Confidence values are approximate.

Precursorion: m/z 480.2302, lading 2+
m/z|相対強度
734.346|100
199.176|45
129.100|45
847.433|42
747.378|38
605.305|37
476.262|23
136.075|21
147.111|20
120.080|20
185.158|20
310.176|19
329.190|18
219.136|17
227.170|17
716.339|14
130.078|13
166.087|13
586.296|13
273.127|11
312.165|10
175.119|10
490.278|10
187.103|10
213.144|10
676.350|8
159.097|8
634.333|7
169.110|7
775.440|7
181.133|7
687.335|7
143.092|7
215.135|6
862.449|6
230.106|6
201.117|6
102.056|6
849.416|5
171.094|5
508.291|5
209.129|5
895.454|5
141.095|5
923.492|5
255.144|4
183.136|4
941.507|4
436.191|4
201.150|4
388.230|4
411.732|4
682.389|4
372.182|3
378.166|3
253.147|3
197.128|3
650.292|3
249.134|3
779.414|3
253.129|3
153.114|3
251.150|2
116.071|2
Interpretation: [+26.0157]-VM[+15.9949]YVDYK
Certainty: 0.35
Other contenders: nothing close
Matched peaks: Y immonium (136.075), y1 (147.111), b2-CH4SO (209.129), b2 (273.127), y2 (310.176), b3 (436.191), b5 (650.292), y5 (687.335)

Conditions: Peptides were produced with trypsin as the protease.